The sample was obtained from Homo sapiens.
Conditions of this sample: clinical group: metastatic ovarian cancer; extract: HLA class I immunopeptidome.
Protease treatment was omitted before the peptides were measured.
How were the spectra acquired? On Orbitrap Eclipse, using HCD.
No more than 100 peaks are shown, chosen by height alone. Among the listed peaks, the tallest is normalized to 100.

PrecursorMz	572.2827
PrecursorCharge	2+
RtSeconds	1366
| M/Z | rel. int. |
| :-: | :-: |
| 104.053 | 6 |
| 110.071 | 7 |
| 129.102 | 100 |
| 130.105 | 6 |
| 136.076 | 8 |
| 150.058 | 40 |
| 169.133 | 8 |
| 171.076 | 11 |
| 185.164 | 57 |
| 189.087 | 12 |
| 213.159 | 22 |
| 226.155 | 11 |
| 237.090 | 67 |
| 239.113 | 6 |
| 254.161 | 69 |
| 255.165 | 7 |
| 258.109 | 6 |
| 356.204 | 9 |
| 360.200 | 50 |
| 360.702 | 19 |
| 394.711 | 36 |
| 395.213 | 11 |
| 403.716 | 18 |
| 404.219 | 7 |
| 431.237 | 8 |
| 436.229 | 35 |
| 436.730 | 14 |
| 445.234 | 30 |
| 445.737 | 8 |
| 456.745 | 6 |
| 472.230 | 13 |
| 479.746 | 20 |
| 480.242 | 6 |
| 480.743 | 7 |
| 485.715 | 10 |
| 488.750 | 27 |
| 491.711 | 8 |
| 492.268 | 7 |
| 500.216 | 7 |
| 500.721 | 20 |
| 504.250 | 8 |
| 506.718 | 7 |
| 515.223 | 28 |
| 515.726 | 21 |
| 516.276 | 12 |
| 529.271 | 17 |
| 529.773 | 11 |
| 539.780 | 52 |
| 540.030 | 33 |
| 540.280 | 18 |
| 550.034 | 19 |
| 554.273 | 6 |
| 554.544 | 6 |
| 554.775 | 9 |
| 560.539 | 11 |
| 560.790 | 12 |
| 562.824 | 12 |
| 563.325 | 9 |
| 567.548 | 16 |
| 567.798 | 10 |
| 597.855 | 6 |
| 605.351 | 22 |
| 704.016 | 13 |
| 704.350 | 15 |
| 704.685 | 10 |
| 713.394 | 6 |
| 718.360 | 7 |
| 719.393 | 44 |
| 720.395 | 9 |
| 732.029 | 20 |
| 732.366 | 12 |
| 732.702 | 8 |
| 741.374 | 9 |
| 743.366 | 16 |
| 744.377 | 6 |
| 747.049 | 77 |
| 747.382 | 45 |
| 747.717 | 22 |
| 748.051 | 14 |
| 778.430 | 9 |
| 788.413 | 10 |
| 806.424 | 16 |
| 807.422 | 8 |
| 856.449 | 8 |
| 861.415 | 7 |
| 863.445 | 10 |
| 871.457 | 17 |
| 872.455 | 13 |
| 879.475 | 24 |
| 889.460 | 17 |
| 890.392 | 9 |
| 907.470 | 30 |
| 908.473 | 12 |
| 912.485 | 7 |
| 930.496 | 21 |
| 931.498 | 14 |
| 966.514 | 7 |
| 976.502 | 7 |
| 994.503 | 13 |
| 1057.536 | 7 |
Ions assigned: 150.058 [y1 +M], 237.090 [y2 +S], 254.161 [b2 +RP], 492.268 [b4 +HT], 605.351 [b5 +L], 719.393 [b6 +N], 360.200 [b6^2], 806.424 [b7 +S], 403.716 [b7^2], 907.470 [b8 +T], 994.503 [b9 +S], 485.715 [y9-17^2], 788.413 [b7-18], 394.711 [b7-18^2], 889.460 [b8-18], 445.234 [b8-18^2], 976.502 [b9-18], 488.750 [b9-18^2], 778.430 [a7], 879.475 [a8], 966.514 [a9], 104.053 [imm M], 110.071 [imm H], 255.165 [b2 isotope], 360.702 [b6^2 isotope], 395.213 [b7-18^2 isotope], 404.219 [b7^2 isotope], 445.737 [b8-18^2 isotope], 720.395 [b6 isotope], 807.422 [b7 isotope], 908.473 [b8 isotope]
Possible identities:
#1 RPHTLNSTSM (prob. 0.99)
Mods: none
Chemical formula: C46H78N16O16S
Species: Homo sapiens
Observed mass: 1142.551 Da
Residues the ladder does not order: R1-P2, H3-T4